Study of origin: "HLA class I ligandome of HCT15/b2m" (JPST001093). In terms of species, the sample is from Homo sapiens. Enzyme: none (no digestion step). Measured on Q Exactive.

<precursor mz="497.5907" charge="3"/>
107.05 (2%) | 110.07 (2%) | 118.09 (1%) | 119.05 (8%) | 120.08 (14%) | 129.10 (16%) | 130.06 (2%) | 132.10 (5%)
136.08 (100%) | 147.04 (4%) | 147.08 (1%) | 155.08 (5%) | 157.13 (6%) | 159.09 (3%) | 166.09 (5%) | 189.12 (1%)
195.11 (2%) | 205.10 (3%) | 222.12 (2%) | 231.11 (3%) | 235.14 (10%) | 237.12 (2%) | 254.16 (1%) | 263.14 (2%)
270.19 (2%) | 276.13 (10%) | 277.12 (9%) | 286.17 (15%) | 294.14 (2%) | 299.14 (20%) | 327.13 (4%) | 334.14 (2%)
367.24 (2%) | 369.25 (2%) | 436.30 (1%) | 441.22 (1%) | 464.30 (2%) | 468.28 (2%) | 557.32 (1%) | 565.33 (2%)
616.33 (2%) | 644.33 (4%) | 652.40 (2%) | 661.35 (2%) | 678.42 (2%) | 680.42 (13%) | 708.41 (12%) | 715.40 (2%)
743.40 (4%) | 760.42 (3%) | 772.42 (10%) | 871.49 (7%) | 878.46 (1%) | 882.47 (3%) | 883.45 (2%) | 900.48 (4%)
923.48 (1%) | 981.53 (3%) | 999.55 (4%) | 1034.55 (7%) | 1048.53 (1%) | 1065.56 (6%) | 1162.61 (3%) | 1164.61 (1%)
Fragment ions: 136.08 [Imm-Y], 299.14 [a2], 120.08 [Imm-F], 772.42 [PRGFWK internal], 235.14 [YV-CO internal], 276.13 [y2-H2O], 277.12 [y2-NH3], 1065.56 [y8], 166.09 [y1], 644.33 [PRGFW internal], 327.13 [b2], 205.10 [GF internal], 159.09 [Imm-W], 294.14 [y2], 263.14 [YV internal], 1048.53 [y8-NH3], 254.16 [PR internal]
Putative IDs:
1. YYVPRGFWKQF | confident
PTMs: none
Theoretical neutral mass: 1489.7507 Da
Precursor error: -0.3 ppm
Intensity explained: 54%
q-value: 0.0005
Measured neutral mass: 1489.750 Da
Order not fixed by the main ion series: P4-K9
Another precursor seems to contribute: RLPPPFPGL [z=2] - 132.10 [y1], 189.12 [y2], 270.19 [b2], 286.17 [y3], 367.24 [b3], 464.30 [b4], 708.41 [b6]